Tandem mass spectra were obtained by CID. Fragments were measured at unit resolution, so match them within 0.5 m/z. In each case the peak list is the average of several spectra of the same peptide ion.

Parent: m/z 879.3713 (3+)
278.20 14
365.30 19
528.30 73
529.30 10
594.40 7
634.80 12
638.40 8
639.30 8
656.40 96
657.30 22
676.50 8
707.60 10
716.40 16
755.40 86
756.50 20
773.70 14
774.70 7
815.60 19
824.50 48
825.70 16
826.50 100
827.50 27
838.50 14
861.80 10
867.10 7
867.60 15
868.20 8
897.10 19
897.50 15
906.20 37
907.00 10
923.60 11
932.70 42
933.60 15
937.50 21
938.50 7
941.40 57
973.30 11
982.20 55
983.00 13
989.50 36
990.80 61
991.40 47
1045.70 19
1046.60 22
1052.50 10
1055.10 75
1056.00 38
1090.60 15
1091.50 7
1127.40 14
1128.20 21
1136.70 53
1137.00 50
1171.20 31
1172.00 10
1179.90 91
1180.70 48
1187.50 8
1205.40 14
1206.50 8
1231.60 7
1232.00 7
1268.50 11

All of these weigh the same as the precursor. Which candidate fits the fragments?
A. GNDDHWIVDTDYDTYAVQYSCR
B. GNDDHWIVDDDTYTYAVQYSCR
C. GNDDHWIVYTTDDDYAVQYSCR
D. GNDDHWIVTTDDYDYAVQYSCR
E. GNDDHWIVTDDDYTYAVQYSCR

Candidate A: GNDDHWIVDTDYDTYAVQYSCR. Matching b and y ions: 24 for A, 20 for B, 17 for C, 17 for D and 21 for E.

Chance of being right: 0.99
What each peak is:
y2	278.20
y3	365.30
y4	528.30
y4 iso1	529.30
y10-H2O^2	594.40
b11^2	634.80
y5-H2O	638.40
y5	656.40
y5 iso1	657.30
b12-H2O^2	707.60
b12^2	716.40
y6	755.40
y6 iso1	756.50
b14-H2O^2	815.60
b14^2	824.50
y7	826.50
y7 iso1	827.50
b7	838.50
b15-H2O^2	897.10
b15^2	906.20
b8	937.50
b8 iso1	938.50
b16^2	941.40
b17-H2O^2	982.20
y8	989.50
b17^2	990.80
b9	1052.50
b18^2	1055.10
y9	1090.60
y9 iso1	1091.50
b19^2	1136.70
b20-H2O^2	1171.20
b20^2	1179.90
y10-H2O	1187.50
b21^2	1231.60
b11	1268.50